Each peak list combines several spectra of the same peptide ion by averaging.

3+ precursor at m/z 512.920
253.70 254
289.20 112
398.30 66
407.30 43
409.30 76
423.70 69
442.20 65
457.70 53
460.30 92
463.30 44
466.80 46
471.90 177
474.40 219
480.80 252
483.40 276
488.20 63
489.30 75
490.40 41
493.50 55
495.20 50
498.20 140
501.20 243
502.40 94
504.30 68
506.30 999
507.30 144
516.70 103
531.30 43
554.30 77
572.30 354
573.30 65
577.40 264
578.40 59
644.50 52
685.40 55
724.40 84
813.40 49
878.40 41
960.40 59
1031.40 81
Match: KDEGAAPSGFAPSFR [very high]
Species: Schizosaccharomyces pombe
Annotation: [(506.30, "y_4+"), (572.30, "b_6+"), (483.40, "y_9++"), (577.40, "y_5+"), (253.70, "y_4++"), (480.80, "b_10++"), (501.20, "b_5+"), (474.40, "y_9-H2O++"), (471.90, "b_10-H2O++"), (507.30, "y_4+ isotope"), (289.20, "y_5++"), (516.70, "b_11++"), (502.40, "b_5+ isotope"), (724.40, "y_6+"), (1031.40, "b_11+"), (409.30, "y_3+"), (489.30, "y_4-NH3+"), (398.30, "b_9-H2O++"), (573.30, "b_6+ isotope"), (488.20, "y_4-H2O+"), (960.40, "b_10+"), (578.40, "y_5+ isotope"), (813.40, "b_9+"), (407.30, "b_9++")]

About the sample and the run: Origin (species): Schizosaccharomyces pombe. For these spectra the fragmentation method was CID. The fragment scans are low resolution (about ±0.5 m/z).